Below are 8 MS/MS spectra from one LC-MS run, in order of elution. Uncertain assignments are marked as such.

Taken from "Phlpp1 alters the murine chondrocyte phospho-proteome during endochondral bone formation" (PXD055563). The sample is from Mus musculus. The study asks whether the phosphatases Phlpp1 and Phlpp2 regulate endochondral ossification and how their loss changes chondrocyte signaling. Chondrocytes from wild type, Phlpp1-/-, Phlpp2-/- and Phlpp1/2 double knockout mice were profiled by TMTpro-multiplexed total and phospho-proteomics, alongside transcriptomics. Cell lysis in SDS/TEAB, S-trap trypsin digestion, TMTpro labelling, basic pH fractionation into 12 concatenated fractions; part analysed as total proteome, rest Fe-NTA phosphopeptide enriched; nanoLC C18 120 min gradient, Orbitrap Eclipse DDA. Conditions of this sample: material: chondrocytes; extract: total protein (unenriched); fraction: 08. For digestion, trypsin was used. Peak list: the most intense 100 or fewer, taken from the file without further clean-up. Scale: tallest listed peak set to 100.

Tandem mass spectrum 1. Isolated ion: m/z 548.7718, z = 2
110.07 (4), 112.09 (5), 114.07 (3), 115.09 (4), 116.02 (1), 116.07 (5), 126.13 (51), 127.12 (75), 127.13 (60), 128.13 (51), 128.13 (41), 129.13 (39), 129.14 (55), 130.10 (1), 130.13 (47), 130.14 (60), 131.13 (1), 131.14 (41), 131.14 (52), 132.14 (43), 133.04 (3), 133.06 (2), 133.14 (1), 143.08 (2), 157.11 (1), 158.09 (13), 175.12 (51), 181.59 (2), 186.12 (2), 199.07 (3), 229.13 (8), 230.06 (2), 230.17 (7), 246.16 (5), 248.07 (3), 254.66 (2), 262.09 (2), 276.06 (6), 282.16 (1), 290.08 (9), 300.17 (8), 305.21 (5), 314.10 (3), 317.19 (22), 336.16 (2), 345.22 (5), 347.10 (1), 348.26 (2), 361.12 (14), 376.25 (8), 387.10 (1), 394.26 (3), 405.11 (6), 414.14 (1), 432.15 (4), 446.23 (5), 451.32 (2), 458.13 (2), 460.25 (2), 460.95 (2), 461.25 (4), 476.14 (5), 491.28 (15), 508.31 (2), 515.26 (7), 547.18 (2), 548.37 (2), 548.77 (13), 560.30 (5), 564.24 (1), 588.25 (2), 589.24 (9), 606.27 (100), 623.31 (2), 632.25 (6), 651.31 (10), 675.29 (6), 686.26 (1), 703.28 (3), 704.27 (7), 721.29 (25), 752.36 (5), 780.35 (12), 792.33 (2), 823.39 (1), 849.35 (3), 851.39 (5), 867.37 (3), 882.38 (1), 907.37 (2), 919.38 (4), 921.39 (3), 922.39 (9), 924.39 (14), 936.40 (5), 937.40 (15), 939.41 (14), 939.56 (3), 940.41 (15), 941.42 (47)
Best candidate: (tmtpro)-AN(deam)C(cam)EAAR
How sure: 99%
Lower-ranked matches: none found
Mass error: -1.2 ppm; From protein: Vigilin (Hdlbp, Q8VDJ3); Location: 634-640; Taxon: Mus musculus; Precursor neutral mass: 1095.529 Da
Peaks accounted for:
112.09 → immonium R-17
115.09 → int(AA-28)
126.13 → reporter ion
127.12 → reporter ion
127.13 → reporter ion
128.13 → reporter ion
128.13 → reporter ion
129.13 → reporter ion
129.14 → reporter ion
130.13 → reporter ion
130.14 → reporter ion
131.13 → reporter ion
131.14 → reporter ion
131.14 → reporter ion
132.14 → reporter ion
133.04 → immonium C(cam)
133.14 → reporter ion
143.08 → int(AA)
157.11 → y1-18
158.09 → y1-17
175.12 → y1
229.13 → y2-17
246.16 → y2
248.07 → int(N(deam)C(cam)-28)
262.09 → int(C(cam)E-28)
276.06 → int(N(deam)C(cam))
290.08 → int(C(cam)E)
300.17 → y3-17
305.21 → tag ion
317.19 → y3
348.26 → a1
361.12 → int(C(cam)EA)
376.25 → b1
387.10 → int(N(deam)C(cam)E-18)
405.11 → int(N(deam)C(cam)E)
432.15 → int(C(cam)EAA)
446.23 → y4
476.14 → int(N(deam)C(cam)EA)
491.28 → b2
548.77 → p^2
588.25 → y5-18
589.24 → y5-17
606.27 → y5
623.31 → a3
651.31 → b3
703.28 → y6-18
704.27 → y6-17
721.29 → y6
752.36 → a4
780.35 → b4
823.39 → a5
851.39 → b5

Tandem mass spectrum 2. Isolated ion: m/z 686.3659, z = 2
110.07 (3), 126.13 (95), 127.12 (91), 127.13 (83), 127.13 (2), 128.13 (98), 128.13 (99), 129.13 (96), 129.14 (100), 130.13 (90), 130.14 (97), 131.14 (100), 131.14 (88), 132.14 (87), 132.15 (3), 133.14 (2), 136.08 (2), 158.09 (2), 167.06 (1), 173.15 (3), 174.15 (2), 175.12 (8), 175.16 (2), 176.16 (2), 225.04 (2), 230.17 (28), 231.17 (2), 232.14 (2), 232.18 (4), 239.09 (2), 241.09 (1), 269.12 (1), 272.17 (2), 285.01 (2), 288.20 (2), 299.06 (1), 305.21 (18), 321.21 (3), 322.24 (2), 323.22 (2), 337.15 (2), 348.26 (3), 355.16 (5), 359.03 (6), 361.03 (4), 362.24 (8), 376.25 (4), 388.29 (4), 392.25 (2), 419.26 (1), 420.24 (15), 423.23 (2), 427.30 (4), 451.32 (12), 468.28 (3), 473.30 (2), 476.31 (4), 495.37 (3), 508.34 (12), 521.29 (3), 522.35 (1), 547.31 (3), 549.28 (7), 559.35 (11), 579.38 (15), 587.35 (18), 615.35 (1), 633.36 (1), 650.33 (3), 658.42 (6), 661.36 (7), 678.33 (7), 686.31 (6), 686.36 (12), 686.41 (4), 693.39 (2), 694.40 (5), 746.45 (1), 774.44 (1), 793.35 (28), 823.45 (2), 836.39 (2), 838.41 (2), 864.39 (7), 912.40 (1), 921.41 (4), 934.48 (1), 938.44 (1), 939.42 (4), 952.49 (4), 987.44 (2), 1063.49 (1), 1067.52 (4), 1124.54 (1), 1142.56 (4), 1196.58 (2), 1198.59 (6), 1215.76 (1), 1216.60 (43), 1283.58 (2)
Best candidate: (tmtpro)-N(deam)EEDAGK(tmtpro)
How sure: 99%
Lower-ranked matches: none found
Mass error: -0.2 ppm; From protein: Heterogeneous nuclear ribonucleoprotein A/B (Hnrnpab, Q99020); Location: 70-76; Taxon: Mus musculus; Precursor neutral mass: 1370.717 Da
Peaks accounted for:
126.13 → reporter ion
127.12 → reporter ion
127.13 → reporter ion
127.13 → reporter ion
128.13 → reporter ion
128.13 → reporter ion
129.13 → reporter ion
129.14 → reporter ion
130.13 → reporter ion
130.14 → reporter ion
131.14 → reporter ion
131.14 → reporter ion
132.14 → reporter ion
132.15 → reporter ion
133.14 → reporter ion
305.21 → tag ion
392.25 → a1
420.24 → b1
451.32 → y1
508.34 → y2
521.29 → a2
549.28 → b2
579.38 → y3
650.33 → a3
678.33 → b3
686.36 → p^2
694.40 → y4
793.35 → b4
823.45 → y5
836.39 → a5
864.39 → b5
921.41 → b6
934.48 → y6-18
952.49 → y6

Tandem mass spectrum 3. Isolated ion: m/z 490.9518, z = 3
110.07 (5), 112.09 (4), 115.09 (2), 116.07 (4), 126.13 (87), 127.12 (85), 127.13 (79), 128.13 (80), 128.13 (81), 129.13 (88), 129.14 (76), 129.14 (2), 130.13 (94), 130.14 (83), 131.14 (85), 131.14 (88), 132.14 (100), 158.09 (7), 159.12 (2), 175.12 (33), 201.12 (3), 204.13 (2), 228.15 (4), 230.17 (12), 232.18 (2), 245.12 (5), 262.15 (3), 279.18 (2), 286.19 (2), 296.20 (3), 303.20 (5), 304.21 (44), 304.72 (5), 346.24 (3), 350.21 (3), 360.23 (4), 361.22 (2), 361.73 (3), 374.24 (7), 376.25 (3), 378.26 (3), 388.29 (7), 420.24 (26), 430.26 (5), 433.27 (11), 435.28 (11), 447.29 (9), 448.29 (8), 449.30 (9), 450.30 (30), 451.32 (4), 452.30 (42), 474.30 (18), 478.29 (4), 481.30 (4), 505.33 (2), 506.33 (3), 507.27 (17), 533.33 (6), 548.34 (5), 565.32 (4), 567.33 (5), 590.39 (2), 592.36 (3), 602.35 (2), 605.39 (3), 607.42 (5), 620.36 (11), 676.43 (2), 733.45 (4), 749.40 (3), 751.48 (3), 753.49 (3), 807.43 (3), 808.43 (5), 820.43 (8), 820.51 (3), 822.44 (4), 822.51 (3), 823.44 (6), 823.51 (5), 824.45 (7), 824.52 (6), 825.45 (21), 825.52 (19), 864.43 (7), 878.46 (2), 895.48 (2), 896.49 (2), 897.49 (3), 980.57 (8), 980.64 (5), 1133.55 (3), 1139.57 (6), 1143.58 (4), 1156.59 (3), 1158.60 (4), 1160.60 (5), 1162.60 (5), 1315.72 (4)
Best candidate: (tmtpro)-DISEN(deam)K(tmtpro)R
How sure: 98%
Lower-ranked matches: none found
Mass error: +0.0 ppm; From protein: Heat shock cognate 71 kDa protein (Hspa8, P63017); Location: 252-258; Taxon: Mus musculus; Precursor neutral mass: 1469.834 Da
Peaks accounted for:
112.09 → immonium R-17
126.13 → reporter ion
127.12 → reporter ion
127.13 → reporter ion
128.13 → reporter ion
128.13 → reporter ion
129.13 → reporter ion
129.14 → reporter ion
129.14 → reporter ion
130.13 → reporter ion
130.14 → reporter ion
131.14 → reporter ion
131.14 → reporter ion
132.14 → reporter ion
158.09 → y1-17
175.12 → y1
304.21 → y2^2
304.72 → y2^2 iso1
361.73 → y3^2
420.24 → b1
505.33 → a2
533.33 → b2
590.39 → y2-17
592.36 → a3
602.35 → b3-18
607.42 → y2
620.36 → b3
749.40 → b4
864.43 → b5

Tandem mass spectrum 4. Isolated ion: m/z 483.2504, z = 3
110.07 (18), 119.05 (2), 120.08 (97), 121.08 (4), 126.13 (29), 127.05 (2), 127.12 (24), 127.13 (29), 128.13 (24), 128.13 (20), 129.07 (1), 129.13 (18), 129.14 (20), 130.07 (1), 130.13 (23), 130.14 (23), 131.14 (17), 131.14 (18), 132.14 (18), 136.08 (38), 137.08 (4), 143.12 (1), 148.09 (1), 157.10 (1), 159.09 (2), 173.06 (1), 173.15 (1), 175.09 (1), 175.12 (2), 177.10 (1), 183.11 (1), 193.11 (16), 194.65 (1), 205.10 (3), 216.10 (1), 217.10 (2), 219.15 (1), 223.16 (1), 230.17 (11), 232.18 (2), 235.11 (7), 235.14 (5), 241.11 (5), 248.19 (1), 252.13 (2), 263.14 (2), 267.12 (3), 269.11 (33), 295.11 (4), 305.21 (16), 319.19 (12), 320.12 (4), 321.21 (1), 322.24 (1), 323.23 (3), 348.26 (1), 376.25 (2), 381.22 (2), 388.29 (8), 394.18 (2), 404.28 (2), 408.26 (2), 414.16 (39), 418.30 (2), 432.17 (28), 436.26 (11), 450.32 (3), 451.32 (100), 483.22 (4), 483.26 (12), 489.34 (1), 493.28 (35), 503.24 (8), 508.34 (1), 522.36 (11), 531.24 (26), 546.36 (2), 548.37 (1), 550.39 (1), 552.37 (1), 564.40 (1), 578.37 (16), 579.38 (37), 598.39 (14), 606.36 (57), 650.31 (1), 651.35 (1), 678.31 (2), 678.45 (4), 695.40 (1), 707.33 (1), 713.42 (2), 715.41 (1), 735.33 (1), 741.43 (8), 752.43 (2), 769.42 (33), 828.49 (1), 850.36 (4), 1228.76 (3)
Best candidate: HMYVFGDFK(tmtpro)
How sure: 99%
Lower-ranked matches: none found
Mass error: +0.2 ppm; From protein: Endoplasmic reticulum resident protein 44 (Erp44, Q9D1Q6); Location: 328-336; Taxon: Mus musculus; Precursor neutral mass: 1446.729 Da
Peaks accounted for:
110.07 → immonium H
120.08 → immonium F
121.08 → immonium F iso1
126.13 → reporter ion
127.12 → reporter ion
127.13 → reporter ion
128.13 → reporter ion
128.13 → reporter ion
129.13 → reporter ion
129.14 → reporter ion
130.13 → reporter ion
130.14 → reporter ion
131.14 → reporter ion
131.14 → reporter ion
132.14 → reporter ion
136.08 → immonium Y
137.08 → immonium Y iso1
173.06 → int(GD)
177.10 → int(FG-28)
205.10 → int(FG)
235.14 → int(YV-28)
241.11 → a2
263.14 → int(YV)
267.12 → int(MY-28)
269.11 → b2
295.11 → int(MY)
305.21 → tag ion
320.12 → int(FGD)
394.18 → int(MYV)
414.16 → b3-18
432.17 → b3
451.32 → y1
503.24 → a4
531.24 → b4
598.39 → y2
650.31 → a5
678.31 → b5
695.40 → y3-18
707.33 → a6
713.42 → y3
735.33 → b6
752.43 → y4-18
850.36 → b7

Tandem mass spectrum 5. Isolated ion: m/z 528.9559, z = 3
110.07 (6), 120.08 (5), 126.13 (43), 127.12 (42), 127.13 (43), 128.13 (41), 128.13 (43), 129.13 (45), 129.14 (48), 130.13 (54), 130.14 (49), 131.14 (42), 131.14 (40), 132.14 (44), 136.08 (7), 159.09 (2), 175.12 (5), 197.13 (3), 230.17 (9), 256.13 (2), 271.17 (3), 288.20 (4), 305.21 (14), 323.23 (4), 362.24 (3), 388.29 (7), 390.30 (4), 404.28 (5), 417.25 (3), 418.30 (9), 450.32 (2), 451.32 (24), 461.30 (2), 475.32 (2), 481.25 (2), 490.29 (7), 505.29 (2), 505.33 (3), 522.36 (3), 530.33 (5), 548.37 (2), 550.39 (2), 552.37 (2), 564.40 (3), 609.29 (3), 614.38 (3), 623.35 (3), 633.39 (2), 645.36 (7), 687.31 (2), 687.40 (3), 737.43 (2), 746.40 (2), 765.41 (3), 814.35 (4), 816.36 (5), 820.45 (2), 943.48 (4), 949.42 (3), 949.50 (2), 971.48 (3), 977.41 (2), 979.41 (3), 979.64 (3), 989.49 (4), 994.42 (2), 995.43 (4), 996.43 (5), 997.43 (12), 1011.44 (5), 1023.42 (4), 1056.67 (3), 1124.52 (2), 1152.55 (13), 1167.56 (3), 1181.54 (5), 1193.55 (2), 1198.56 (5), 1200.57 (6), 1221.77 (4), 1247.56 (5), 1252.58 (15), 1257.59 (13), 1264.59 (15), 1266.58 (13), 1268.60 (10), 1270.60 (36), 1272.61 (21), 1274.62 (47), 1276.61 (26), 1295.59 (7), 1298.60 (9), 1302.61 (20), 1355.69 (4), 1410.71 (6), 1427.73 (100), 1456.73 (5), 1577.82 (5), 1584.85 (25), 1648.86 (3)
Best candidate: (tmtpro)-ISWEEYK(tmtpro) and a sodium ion in place of a proton (+21.982 Da), position not fixed by the fragments
How sure: 40%
Lower-ranked matches: none found
Precursor neutral mass: 1583.846 Da
Peaks accounted for:
126.13 → reporter ion
127.12 → reporter ion
127.13 → reporter ion
128.13 → reporter ion
128.13 → reporter ion
129.13 → reporter ion
129.14 → reporter ion
130.13 → reporter ion
130.14 → reporter ion
131.14 → reporter ion
131.14 → reporter ion
132.14 → reporter ion
136.08 → immonium Y
159.09 → immonium W
305.21 → tag ion
390.30 → a1
418.30 → b1
451.32 → y1
505.33 → b2
614.38 → y2
765.41 → y3
820.45 → b4
943.48 → a5
971.48 → b5
1167.56 → y6
1584.85 → p

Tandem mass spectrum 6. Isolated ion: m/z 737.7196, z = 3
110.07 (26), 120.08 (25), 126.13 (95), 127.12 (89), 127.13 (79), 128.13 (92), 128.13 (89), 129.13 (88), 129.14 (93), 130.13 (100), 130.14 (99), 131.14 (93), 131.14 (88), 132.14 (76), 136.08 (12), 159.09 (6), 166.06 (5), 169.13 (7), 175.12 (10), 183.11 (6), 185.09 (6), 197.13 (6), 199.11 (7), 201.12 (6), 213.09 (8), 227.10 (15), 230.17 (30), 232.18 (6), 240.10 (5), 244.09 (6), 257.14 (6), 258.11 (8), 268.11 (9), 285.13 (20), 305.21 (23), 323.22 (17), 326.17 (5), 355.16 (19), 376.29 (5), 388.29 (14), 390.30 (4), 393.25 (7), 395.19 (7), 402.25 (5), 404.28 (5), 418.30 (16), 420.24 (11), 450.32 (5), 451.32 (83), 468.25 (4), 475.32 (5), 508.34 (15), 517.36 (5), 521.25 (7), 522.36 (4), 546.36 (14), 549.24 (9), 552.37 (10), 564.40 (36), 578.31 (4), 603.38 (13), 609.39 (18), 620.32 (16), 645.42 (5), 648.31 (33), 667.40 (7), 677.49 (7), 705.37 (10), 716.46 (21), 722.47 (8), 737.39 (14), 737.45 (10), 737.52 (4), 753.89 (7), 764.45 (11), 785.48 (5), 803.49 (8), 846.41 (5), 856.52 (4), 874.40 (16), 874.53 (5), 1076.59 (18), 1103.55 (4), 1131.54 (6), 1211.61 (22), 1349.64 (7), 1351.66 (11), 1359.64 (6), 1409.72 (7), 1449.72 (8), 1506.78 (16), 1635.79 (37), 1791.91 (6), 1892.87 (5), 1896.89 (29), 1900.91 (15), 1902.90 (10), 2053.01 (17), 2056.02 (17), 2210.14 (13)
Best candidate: (tmtpro)-DGEVPPEEFSSFIK(tmtpro) with a sodium ion in place of a proton (+21.982 Da) (unlocalised)
How sure: 40%
Lower-ranked matches: none found
Precursor neutral mass: 2210.137 Da
Peaks accounted for:
120.08 → immonium F
126.13 → reporter ion
127.12 → reporter ion
127.13 → reporter ion
128.13 → reporter ion
128.13 → reporter ion
129.13 → reporter ion
129.14 → reporter ion
130.13 → reporter ion
130.14 → reporter ion
131.14 → reporter ion
131.14 → reporter ion
132.14 → reporter ion
305.21 → tag ion
420.24 → b1
451.32 → y1
564.40 → y2
578.31 → a3
705.37 → b4
753.89 → y10^2
1409.72 → y9
1506.78 → y10
1791.91 → y13

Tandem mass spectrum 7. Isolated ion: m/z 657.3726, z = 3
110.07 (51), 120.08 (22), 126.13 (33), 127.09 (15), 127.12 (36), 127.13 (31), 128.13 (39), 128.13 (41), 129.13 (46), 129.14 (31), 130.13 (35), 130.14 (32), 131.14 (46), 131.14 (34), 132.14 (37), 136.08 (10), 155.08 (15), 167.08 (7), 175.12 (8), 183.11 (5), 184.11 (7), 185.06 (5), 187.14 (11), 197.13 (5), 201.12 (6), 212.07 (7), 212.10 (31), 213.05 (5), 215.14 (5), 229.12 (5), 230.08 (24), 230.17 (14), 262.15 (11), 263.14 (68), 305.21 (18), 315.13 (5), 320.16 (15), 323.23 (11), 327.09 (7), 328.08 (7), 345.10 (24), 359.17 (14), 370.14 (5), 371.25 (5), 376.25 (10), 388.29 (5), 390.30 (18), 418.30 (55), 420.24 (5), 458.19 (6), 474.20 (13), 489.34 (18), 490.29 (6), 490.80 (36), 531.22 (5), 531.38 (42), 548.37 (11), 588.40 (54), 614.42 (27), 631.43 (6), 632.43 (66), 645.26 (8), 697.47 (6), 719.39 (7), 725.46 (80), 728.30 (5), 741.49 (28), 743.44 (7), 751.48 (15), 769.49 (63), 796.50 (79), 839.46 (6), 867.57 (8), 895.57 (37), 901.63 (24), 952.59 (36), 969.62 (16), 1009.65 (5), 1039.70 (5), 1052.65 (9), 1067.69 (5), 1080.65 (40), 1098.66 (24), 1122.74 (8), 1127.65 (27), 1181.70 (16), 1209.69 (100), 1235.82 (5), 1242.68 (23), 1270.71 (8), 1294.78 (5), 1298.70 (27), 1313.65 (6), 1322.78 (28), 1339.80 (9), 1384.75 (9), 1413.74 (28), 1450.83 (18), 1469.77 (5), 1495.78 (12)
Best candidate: (tmtpro)-AIVHAVGQELQVTGPF
How sure: 99%
Lower-ranked matches: none found
Mass error: +0.1 ppm; From protein: Multifunctional protein CAD (Cad, B2RQC6); Location: 1184-1199; Taxon: Mus musculus; Precursor neutral mass: 1969.096 Da; Peptide ends: one end was not made by the enzyme
Peaks accounted for:
110.07 → immonium H
120.08 → immonium F
126.13 → reporter ion
127.12 → reporter ion
127.13 → reporter ion
128.13 → reporter ion
128.13 → reporter ion
129.13 → reporter ion
129.14 → reporter ion
130.13 → reporter ion
130.14 → reporter ion
131.14 → reporter ion
131.14 → reporter ion
132.14 → reporter ion
263.14 → y2
305.21 → tag ion
315.13 → int(GQE)
320.16 → y3
376.25 → b1
489.34 → b2
588.40 → b3
697.47 → a4
725.46 → b4
796.50 → b5
867.57 → a6
895.57 → b6
952.59 → b7
1052.65 → a8
1080.65 → b8
1181.70 → a9
1209.69 → b9
1294.78 → a10
1322.78 → b10
1450.83 → b11

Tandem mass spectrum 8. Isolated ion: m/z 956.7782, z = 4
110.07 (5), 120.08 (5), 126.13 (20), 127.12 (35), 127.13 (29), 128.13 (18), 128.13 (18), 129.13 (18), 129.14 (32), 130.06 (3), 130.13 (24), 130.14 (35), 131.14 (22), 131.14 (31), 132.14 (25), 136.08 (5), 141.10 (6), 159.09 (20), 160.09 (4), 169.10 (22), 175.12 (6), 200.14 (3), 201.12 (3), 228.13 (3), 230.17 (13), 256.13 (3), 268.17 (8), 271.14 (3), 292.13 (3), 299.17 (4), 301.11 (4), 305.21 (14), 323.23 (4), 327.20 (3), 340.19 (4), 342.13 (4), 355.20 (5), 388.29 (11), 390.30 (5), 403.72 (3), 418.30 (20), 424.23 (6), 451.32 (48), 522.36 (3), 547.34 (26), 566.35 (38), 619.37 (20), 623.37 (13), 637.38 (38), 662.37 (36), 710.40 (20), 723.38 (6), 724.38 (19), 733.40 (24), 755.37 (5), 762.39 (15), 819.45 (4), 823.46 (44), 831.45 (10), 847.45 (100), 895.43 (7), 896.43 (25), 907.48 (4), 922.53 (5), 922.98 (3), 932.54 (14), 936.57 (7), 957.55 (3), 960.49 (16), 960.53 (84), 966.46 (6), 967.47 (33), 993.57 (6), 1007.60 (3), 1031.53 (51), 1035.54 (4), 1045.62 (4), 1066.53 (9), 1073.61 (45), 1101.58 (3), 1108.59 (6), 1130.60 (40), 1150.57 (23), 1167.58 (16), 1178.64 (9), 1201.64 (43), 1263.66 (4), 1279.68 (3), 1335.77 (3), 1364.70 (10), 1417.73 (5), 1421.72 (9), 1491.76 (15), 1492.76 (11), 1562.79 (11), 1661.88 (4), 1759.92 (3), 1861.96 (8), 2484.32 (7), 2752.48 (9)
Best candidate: (tmtpro)-IEN(deam)ANLIPAVPDDK(tmtpro)FQDLLDAVWADK(tmtpro)
How sure: 99%
Lower-ranked matches: none found
Mass error: -0.7 ppm; From protein: Thrombospondin-1 (Thbs1, P35441); Location: 61-86; Taxon: Mus musculus; Precursor neutral mass: 3823.084 Da
Peaks accounted for:
120.08 → immonium F
126.13 → reporter ion
127.12 → reporter ion
127.13 → reporter ion
128.13 → reporter ion
128.13 → reporter ion
129.13 → reporter ion
129.14 → reporter ion
130.13 → reporter ion
130.14 → reporter ion
131.14 → reporter ion
131.14 → reporter ion
132.14 → reporter ion
141.10 → int(PA-28)
159.09 → immonium W
160.09 → immonium W iso1
169.10 → int(PA)
200.14 → int(NL-28)
228.13 → int(NL)
268.17 → int(PAV)
299.17 → int(ANL)
301.11 → int(N(deam)AN)
305.21 → tag ion
390.30 → a1
403.72 → y4-17^2
418.30 → b1
451.32 → y1
547.34 → b2
566.35 → y2
619.37 → y3-18
637.38 → y3
662.37 → b3
733.40 → b4
819.45 → a5
823.46 → y4
847.45 → b5
907.48 → int(PDDK(tmtpro)F)
922.53 → y5
932.54 → a6
960.53 → b6
993.57 → y6
1035.54 → int(PDDK(tmtpro)FQ)
1045.62 → a7
1073.61 → b7
1108.59 → y7
2484.32 → y16